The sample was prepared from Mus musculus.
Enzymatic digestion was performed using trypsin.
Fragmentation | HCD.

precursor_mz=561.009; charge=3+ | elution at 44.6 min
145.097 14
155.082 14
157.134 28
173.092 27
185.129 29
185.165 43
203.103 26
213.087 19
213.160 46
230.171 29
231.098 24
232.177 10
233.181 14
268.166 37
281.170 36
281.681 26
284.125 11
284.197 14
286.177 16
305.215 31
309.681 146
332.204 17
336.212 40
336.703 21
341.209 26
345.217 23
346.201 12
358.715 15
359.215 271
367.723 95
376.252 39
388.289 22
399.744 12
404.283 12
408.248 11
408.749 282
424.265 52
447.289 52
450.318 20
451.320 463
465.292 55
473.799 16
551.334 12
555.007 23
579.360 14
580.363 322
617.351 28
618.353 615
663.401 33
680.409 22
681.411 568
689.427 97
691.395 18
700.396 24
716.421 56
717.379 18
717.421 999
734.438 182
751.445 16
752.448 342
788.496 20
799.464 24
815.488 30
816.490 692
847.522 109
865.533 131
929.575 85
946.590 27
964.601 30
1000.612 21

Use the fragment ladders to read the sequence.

The 3+ precursor at m/z 561.009 corresponds to a neutral mass of 1680.005 Da.

From the C-terminus, the y series, with water plus one proton (19.018) as its origin:
y1 451.320: +432.302 = K(+304.21)
y2 580.363: +129.043 = E
y3 681.411: +101.048 = T
y4 752.448: +71.037 = A
y5 865.533: +113.085 = L/I
y6 964.601: +99.068 = V
The last y ion falls 716.41 short of MH+, which corresponds to a gap (residues unknown)

Stepping through the b ions from the N-terminus, beginning from a proton (1.007):
b1 376.252: +375.245 = A with the terminal +304.21
b2 447.289: +71.037 = A
b4 618.353: +171.064 = perhaps G + N (order unknown)
b5 717.421: +99.068 = V
b6 816.490: +99.069 = V
b7 929.575: +113.085 = L/I
b8 1000.612: +71.037 = A
Beyond the last b ion, up to the whole peptide (MH+, less water): 662.39 = a gap (residues unknown)

These steps get as far as (+304.21)-AA[171.064]VVLATEK(+304.21), leaving the gaps open. Any L could be I.

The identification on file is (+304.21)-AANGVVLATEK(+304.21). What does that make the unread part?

171.064 = NG (calculated 171.064)
The peptide's calculated mass is 1680.007 Da.

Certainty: 99%
Assigned peaks: y1 +K(+304.21) (451.320); y2 +E (580.363); y3 +T (681.411); y3(2+) (341.209); y4 +A (752.448); y5 +L (865.533); y6 +V (964.601); b1 +(+304.21)-A (376.252); b2 +A (447.289); b4 +NG (618.353); b5 +V (717.421); b6 +V (816.490); b7 +L (929.575); b8 +A (1000.612); y2-H2O(2+) (281.681); y3-H2O (663.401); y3-H2O(2+) (332.204); y4-H2O (734.438); y4-H2O(2+) (367.723); y5-H2O (847.522); y5-H2O(2+) (424.265); y6-H2O (946.590); y6-H2O(2+) (473.799); b5-NH3 (700.396); b6-NH3 (799.464); a5 (689.427); a6 (788.496); precursor-H2O(3+) (555.007); internal AT-CO (145.097); internal AT-H2O (155.082); internal LA-CO (157.134); internal AT (173.092); internal LA (185.129); internal VL-CO (185.165); internal TE-CO (203.103); internal TE-H2O (213.087); internal VL (213.160); internal TE (231.098); internal LAT-H2O (268.166); internal VLA (284.197); internal LAT (286.177); tag ion (305.215)